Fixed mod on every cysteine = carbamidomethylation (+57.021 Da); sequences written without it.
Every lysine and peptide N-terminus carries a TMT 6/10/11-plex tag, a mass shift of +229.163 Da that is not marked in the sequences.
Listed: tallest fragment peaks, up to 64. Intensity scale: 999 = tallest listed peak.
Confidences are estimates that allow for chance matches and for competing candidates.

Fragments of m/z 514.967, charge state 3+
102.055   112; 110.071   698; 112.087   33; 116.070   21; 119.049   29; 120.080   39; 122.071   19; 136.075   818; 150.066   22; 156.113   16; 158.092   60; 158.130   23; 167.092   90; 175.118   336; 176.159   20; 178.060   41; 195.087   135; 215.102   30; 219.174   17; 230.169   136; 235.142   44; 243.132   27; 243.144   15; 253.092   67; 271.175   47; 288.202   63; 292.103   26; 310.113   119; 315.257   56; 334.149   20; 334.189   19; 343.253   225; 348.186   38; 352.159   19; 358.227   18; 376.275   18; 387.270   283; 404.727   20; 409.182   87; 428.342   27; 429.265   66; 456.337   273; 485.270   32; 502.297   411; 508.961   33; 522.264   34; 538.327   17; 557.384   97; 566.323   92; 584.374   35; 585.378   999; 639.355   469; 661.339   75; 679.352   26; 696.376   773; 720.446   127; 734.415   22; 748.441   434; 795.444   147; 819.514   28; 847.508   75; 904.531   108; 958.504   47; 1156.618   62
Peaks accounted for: y(1) +R (175.118), y(2) +L (288.202), y(3) +V (387.270), y(4) +D (502.297), y(5) +H (639.355), y(6) +G (696.376), y(7) +V (795.444), y(8) +Y (958.504), b(1) +L (343.253), b(2) +L (456.337), b(3) +E (585.378), b(4) +Y (748.441), b(5) +V (847.508), b(6) +G (904.531), b(8) +HD (1156.618), y(1)-NH3 (158.092), y(2)-NH3 (271.175), y(4)-NH3 (485.270), y(6)-NH3 (679.352), a(1) (315.257), a(2) (428.342), a(3) (557.384), a(4) (720.446), a(5) (819.514), p-H2O^3 (508.961), int GH-CO (167.092), int GH (195.087), int DV (215.102), int LE (243.132), int HD (253.092), int GHD (310.113), int HDV (352.159), int VGHD (409.182), immonium E (102.055), immonium H (110.071), immonium R-NH3 (112.087), immonium Y (136.075), whole tag (230.169)
Best candidate: LLEYVGHDVLR
Estimated probability: 99%
Modifications: only the fixed ones; Calculated mass: 1541.8769 Da; Cleavages seen: 10 of 10; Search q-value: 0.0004; Source protein: Arginine--tRNA ligase, cytoplasmic (NEMVEDRAFT_v1g229489, A7S644); Protein positions: 152-162

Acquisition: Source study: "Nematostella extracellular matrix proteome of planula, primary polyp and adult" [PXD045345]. Organism(s): Nematostella vectensis. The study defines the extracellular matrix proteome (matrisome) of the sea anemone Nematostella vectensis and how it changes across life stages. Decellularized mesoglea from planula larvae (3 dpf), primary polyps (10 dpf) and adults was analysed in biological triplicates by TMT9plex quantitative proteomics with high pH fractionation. The sample: material: decellularized mesoglea (extracellular matrix). The digestion used trypsin. These spectra were measured on Q Exactive.